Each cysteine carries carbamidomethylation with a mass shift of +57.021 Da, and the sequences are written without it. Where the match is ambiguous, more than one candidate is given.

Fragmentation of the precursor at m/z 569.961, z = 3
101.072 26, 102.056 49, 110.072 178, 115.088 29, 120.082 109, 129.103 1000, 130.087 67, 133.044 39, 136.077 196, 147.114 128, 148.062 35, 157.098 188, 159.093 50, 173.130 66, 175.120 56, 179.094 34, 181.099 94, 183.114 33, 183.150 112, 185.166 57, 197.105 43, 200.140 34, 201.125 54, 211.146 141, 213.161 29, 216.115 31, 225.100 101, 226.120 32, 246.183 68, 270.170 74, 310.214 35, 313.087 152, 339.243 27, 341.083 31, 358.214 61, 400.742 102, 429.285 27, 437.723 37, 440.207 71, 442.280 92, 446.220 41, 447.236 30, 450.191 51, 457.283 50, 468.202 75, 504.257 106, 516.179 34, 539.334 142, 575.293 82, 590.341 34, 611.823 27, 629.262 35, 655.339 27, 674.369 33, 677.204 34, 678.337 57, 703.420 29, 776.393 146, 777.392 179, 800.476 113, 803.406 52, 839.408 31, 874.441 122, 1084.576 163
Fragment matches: y1 +K 147.11; y2 +V 246.18; y6 777.39; y7 +P 874.44; y7^2+ 437.72; y9 +PL 1084.58; y13^2+ 776.39; b2 +GV 157.10; y1-NH3 130.09; a2 129.10; PL-CO internal 183.15; IV-CO internal 185.17; SH-CO internal 197.11; PL internal 211.15; IV internal 213.16; SH internal 225.10; GWSH internal 468.20; PQ(+0.98)CE internal 516.18; PQ(+0.98)CEI internal 629.26; Imm-E 102.06; Imm-H 110.07; Imm-C(cam) 133.04; Imm-W 159.09
Suggested sequence: GVGWSHPLPQ(+0.98)CEIVK - 0.90
Modifications: deamidation on Q10; Monoisotopic mass: 1706.8450 Da; Cleavages seen: 6 of 14; Source protein: C4b-binding protein alpha chain (C4BPA, P04003); Location: 160-174; Protein's organism: Homo sapiens; Observed mass: 1706.861 Da; Residues whose order the peaks leave open: G1-V2, G3-H6, P7-L8, Q10-I13

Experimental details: The biological source of the sample is Homo sapiens. The sample: method: Q Exactive, LC-MS/MS. Proteins were cut into peptides with trypsin. Fragmentation was carried out by HCD.